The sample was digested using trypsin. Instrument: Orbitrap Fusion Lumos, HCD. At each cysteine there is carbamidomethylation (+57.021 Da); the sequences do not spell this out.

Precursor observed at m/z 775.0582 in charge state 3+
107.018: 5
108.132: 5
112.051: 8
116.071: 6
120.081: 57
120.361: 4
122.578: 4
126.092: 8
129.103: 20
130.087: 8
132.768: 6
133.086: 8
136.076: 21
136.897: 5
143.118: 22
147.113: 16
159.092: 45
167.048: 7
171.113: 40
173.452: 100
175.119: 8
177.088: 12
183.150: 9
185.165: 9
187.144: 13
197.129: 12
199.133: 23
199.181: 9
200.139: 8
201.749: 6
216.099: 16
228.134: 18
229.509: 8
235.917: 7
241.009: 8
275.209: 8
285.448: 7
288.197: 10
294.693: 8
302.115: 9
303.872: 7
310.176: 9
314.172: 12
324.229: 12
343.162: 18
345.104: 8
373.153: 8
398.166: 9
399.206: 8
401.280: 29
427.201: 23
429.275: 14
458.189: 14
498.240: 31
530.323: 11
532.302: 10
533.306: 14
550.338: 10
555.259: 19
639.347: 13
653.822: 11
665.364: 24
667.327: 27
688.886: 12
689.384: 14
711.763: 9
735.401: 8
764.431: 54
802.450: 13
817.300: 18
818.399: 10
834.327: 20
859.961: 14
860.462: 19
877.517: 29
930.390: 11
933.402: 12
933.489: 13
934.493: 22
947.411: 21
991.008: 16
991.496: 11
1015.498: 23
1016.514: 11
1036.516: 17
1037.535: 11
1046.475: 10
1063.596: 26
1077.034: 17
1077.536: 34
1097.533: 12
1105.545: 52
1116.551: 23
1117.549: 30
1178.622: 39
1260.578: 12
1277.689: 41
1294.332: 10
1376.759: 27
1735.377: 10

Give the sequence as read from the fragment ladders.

Converting the precursor at m/z 775.0582 (3+) to neutral mass gives 2322.153 Da.

Take water plus a proton (19.018) as the start and read the y series from the C-terminus:
y1 147.113: +128.095 = K
y2 275.209: +128.096 = K
y4 550.338: +275.129 = a gap consistent with F + Q, or K + M(+15.99)
y5 665.364: +115.026 = D
y6 764.431: +99.067 = V
y7 877.517: +113.086 = L/I
y8 1063.596: +186.079 = W
y9 1178.622: +115.026 = D
y10 1277.689: +99.067 = V
y11 1376.759: +99.070 = V
Beyond the last y ion, up to the whole peptide (MH+): 946.40 = unidentified residues

b ladder (N-terminus first), start = proton (1.007):
b2 171.113: +170.106 = a gap consistent with A + V, or G + L/I
b3 228.134: +57.021 = G
b4 343.162: +115.028 = D
b5 458.189: +115.027 = D
b 834.327: +376.138 = unidentified residues
b 947.411: +113.084 = L/I
b 1046.475: +99.064 = V
b 1260.578: +214.103 = a gap consistent with D + V

Partial sequence: <170.106>GDD<376.138>LVVDWLVD<275.129>KK. Mass does not tell L from I, so L stands for either.

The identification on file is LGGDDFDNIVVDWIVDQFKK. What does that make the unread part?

The gap of 170.106 is LG, calculated 170.106.
The gap of 376.138 is FDN, calculated 376.138.
The gap of 275.129 is QF, calculated 275.127.
The whole peptide comes to 2322.153 Da, against 2322.153 measured.

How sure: 99%
Fragment ions: [(147.113, "y1"), (275.209, "y2"), (550.338, "y4"), (665.364, "y5"), (764.431, "y6"), (877.517, "y7"), (1063.596, "y8"), (532.302, "y8(2+)"), (1178.622, "y9"), (1277.689, "y10"), (639.347, "y10(2+)"), (1376.759, "y11"), (688.886, "y11(2+)"), (802.450, "y13(2+)"), (859.961, "y14(2+)"), (933.489, "y15(2+)"), (991.008, "y16(2+)"), (1077.034, "y18(2+)"), (1105.545, "y19(2+)"), (171.113, "b2"), (228.134, "b3"), (343.162, "b4"), (458.189, "b5"), (834.327, "b8"), (947.411, "b9"), (1046.475, "b10"), (1260.578, "b12"), (129.103, "y1-H2O"), (130.087, "y1-NH3"), (533.306, "y4-NH3"), (817.300, "b8-NH3"), (930.390, "b9-NH3"), (143.118, "a2"), (200.139, "a3"), (302.115, "DW internal"), (314.172, "VVD internal"), (345.104, "GGDD internal"), (120.081, "imm(F)"), (159.092, "imm(W)"), (689.384, "y11(2+) M+1"), (860.462, "y14(2+) M+1"), (1077.536, "y18(2+) M+1")]